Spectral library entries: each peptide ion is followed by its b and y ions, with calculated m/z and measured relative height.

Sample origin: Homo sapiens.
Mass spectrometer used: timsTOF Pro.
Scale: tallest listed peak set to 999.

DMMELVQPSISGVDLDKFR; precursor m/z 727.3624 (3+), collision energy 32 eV
(667.359; 999) (y12++)
(837.465; 817) (y15++)
(678.393; 703) (y5)
(901.986; 677) (y16++)
(731.388; 655) (y13++)
(780.923; 575) (y14++)
(322.187; 559) (y2)
(618.833; 510) (y11++)
(949.510; 430) (y8)
(793.420; 419) (y6)
(620.242; 398) (b5)
(507.158; 360) (b4)
(1333.711; 360) (y12)
(1036.542; 338) (y9)
(967.506; 306) (y17++)
(247.075; 285) (b2)

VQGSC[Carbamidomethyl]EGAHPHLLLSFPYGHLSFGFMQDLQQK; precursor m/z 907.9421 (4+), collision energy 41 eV
(1065.509; 999) (y18++)
(403.230; 979) (y3)
(580.749; 944) (b11++)
(1094.530; 903) (y9)
(380.203; 855) (y6++)
(637.291; 828) (b12++)
(621.303; 787) (y10++)
(899.933; 684) (y15++)
(890.440; 671) (y7)
(948.459; 486) (y16++)
(285.156; 479) (b3)
(926.378; 479) (b9)
(1194.581; 465) (b22++)
(631.341; 459) (y5)
(1178.593; 417) (y20++)
(1441.714; 376) (y12)
(516.314; 335) (y4)
(1094.523; 322) (b20++)
(1037.508; 137) (y8)

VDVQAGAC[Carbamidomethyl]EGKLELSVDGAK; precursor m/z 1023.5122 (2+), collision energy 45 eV
(570.288; 999) (b6)
(489.267; 592) (y5)
(442.230; 572) (b4)
(1245.668; 504) (y12)
(576.299; 407) (y6)

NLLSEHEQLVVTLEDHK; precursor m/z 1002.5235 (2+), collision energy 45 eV
(742.373; 999) (y6)
(284.172; 946) (y2)
(428.250; 861) (b4)
(1064.537; 755) (b9)
(841.441; 701) (y7)
(641.325; 531) (y5)
(823.394; 478) (b7)
(1163.605; 478) (b10)

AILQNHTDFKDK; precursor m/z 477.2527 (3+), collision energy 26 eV
(623.315; 999) (y10++)
(502.743; 743) (y8++)
(566.773; 660) (y9++)
(753.378; 518) (y6)
(537.303; 375) (y4)
(890.437; 345) (y7)
(1004.480; 291) (y8)
(1040.516; 214) (b9)
(652.330; 190) (y5)

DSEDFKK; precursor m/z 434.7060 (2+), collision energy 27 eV
(447.136; 999) (b4)
(537.303; 938) (y4)
(332.109; 679) (b3)
(422.276; 632) (y3)
(753.378; 462) (y6)
(666.346; 428) (y5)

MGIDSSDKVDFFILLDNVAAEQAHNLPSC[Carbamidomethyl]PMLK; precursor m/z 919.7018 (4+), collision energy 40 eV
(706.271; 999) (b7)
(1195.530; 958) (b11)
(784.887; 842) (b14++)
(671.803; 826) (b12++)
(1054.517; 809) (y19++)
(1167.601; 801) (y21++)
(798.387; 793) (y14++)
(1455.682; 726) (b13)
(598.269; 702) (b11++)
(832.406; 677) (y7)
(833.906; 660) (y15++)
(940.461; 660) (y17++)
(417.180; 652) (b4)
(762.869; 627) (y13++)
(1059.533; 619) (y9)
(997.975; 611) (y18++)
(834.366; 603) (b8)
(728.345; 561) (b13++)
(302.153; 528) (b3)
(1342.598; 528) (b12)
(488.290; 503) (y4)
(1111.059; 487) (y20++)
(1005.498; 388) (b18++)
(933.435; 380) (b9)
(598.799; 339) (y10++)
(1196.591; 248) (y10)
(841.429; 74) (b15++)

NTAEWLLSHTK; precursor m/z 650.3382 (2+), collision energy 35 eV
(884.499; 999) (y7)
(585.336; 830) (y5)
(698.420; 782) (y6)
(1013.541; 582) (y8)
(472.251; 420) (y4)
(1084.579; 295) (y9)
(602.257; 268) (b5)
(385.219; 250) (y3)
(416.178; 230) (b4)
(248.160; 193) (y2)
(216.098; 176) (b2)
(287.135; 174) (b3)
(1153.564; 163) (b10)
(715.341; 122) (b6)
(1052.516; 105) (b9)
(828.425; 102) (b7)
(915.457; 95) (b8)
(1185.626; 36) (y10)

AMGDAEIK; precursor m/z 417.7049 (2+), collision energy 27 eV
(632.325; 999) (y6)
(260.197; 558) (y2)
(460.277; 344) (y4)
(688.297; 323) (b7)
(575.304; 225) (y5)
(763.365; 218) (y7)
(375.133; 187) (b4)
(389.239; 121) (y3)